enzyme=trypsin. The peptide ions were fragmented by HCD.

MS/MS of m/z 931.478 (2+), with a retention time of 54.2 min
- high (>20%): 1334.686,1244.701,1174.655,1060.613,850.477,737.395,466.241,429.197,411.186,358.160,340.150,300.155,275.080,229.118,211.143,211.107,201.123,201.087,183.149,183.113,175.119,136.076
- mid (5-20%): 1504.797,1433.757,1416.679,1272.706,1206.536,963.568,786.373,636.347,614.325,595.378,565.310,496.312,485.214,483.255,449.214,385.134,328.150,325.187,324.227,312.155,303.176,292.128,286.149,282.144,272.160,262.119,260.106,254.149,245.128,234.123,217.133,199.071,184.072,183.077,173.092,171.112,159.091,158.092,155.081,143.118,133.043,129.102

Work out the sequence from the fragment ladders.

The precursor, m/z 931.478 with charge state 2+, has neutral mass 1860.941 Da.

y ladder, read from the C-terminal end, beginning with water plus a proton (19.018):
y1 175.119: +156.101 = R
y2 303.176: +128.057 = Q
y3 466.241: +163.065 = Y
y4 565.310: +99.069 = V
y5 636.347: +71.037 = A
y6 737.395: +101.048 = T
y7 850.477: +113.082 = L/I
y8 963.568: +113.091 = L/I
y9 1060.613: +97.045 = P
y10 1174.655: +114.042 = N
y11 1334.686: +160.031 = C(+57.02)
y12 1433.757: +99.071 = V
y13 1504.797: +71.040 = A
From the last y ion up to MH+: 357.15 = unidentified residues

The b ions, taken from the N-terminus, build up from a proton (1.007):
b2 229.118: +228.111 = a gap that could be D + L/I, or E + V, or M + P
b3 358.160: +129.042 = E
b4 429.197: +71.037 = A

Result: (228.111 Da)EAVC(+57.02)NPLLTAVYQR, incomplete where a mass is shown. Leu and Ile weigh the same, so both are written L.

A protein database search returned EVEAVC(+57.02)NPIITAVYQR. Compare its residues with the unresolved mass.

Gap 228.111 -> EV (228.111)
The peptide's calculated mass is 1860.940 Da.

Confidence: 99%
Marked peaks: 133.043 Imm-C(cam) | 136.076 Imm-Y | 143.118 int AV-CO | 155.081 int TA-H2O | 158.092 y1-NH3 | 171.112 int AV | 173.092 int TA | 175.119 y1 | 183.077 int EA-H2O | 183.149 int PI-CO | 201.087 int EA | 201.123 a2 | 211.107 b2-H2O | 211.143 int PI | 229.118 b2 | 254.149 int TAV-H2O | 260.106 int VC(+57.02) | 272.160 int TAV | 275.080 int C(+57.02)N | 282.144 int VEA-H2O | 286.149 y2-NH3 | 292.128 int YQ | 300.155 int VEA | 303.176 y2 | 324.227 int PII | 325.187 int NPI | 340.150 b3-H2O | 358.160 b3 | 411.186 b4-H2O | 429.197 b4 | 449.214 y3-NH3 | 466.241 y3 | 485.214 int C(+57.02)NPI | 496.312 int PIITA | 565.310 y4 | 595.378 int PIITAV | 636.347 y5 | 737.395 y6 | 850.477 y7 | 963.568 y8 | 1060.613 y9 | 1174.655 y10 | 1334.686 y11 | 1433.757 y12 | 1504.797 y13